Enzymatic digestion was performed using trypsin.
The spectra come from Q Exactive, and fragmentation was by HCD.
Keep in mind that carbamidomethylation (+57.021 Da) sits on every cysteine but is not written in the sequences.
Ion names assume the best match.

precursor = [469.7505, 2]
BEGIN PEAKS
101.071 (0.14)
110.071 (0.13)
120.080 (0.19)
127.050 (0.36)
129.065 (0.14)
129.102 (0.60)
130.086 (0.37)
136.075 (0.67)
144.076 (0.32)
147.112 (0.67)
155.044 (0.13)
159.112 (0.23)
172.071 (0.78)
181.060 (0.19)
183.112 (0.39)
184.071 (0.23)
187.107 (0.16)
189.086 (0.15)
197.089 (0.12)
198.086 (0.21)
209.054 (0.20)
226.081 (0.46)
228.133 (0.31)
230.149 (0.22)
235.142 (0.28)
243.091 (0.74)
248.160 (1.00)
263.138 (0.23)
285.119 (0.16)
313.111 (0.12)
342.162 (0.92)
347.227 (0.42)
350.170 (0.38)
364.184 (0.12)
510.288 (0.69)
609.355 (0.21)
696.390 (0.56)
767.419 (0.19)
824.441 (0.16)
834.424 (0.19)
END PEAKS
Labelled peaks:
mz,ion
147.112,y(1) +K
248.160,y(2) +T
347.227,y(3) +V
510.288,y(4) +Y
609.355,y(5) +V
696.390,y(6) +S
767.419,y(7) +A
824.441,y(8) +G
172.071,b(2) +NG
129.102,y(1)-H2O
130.086,y(1)-NH3
230.149,y(2)-H2O
155.044,b(2)-NH3
226.081,b(3)-NH3
313.111,b(4)-NH3
144.076,a(2)
101.071,int GA-CO
129.065,int GA
159.112,int SV-CO
187.107,int SV
235.142,int VY-CO
263.138,int VY
350.170,int SVY
364.184,int YVT
136.075,immonium Y
Plausible peptides:
* NGASVYVTK [99%]
Precursor error: -0.5 ppm | Explained intensity: 67% | Backbone bonds with an ion: 8 of 8 | Observed mass: 937.486 Da